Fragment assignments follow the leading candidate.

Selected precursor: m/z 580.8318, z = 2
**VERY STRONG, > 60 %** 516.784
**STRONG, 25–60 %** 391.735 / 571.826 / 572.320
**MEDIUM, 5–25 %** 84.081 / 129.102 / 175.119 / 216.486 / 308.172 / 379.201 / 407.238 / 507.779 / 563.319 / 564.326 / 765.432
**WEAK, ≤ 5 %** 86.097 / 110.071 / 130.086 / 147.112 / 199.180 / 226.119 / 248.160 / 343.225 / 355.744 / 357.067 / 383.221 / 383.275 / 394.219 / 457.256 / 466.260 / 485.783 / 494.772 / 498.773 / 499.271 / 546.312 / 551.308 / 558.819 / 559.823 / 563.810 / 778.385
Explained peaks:
| m/z | ion |
|---|---|
| 147.112 | y1 |
| 248.160 | y2 |
| 379.201 | y3 |
| 778.385 | y7 |
| 383.275 | b3 |
| 391.735 | b7++ |
| 457.256 | b8++ |
| 507.779 | b9++ |
| 129.102 | y1-H2O |
| 130.086 | y1-NH3 |
| 765.432 | b7-NH3 |
| 383.221 | b7-NH3++ |
| 498.773 | b9-H2O++ |
| 199.180 | a2 |
| 571.826 | precursor-H2O++ |
| 572.320 | precursor-NH3++ |
| 84.081 | Imm-K-NH3 |
| 86.097 | Imm-L/I |
| 499.271 | b9-H2O++ iso1 |
Putative peptide: ILRGRADMTK
Confidence in the match: 0.90
Competing matches: n/a
PTMs: none
Chemical formula: C48H89N17O14S
Cleavages seen: 4 of 9
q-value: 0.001

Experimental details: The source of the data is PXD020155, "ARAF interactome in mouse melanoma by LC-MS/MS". Species sampled: Mus musculus. Experimental condition: strain: NRAS-mutated mouse melanoma cells; material: cultured melanoma cells; medium: HAM F-12 with 10% fetal bovine serum; extract: anti-ARAF immunoprecipitation, on-bead tryptic digest. Proteolytic enzyme: trypsin. The instrument in this experiment was Q Exactive HF-X; ions were fragmented by HCD.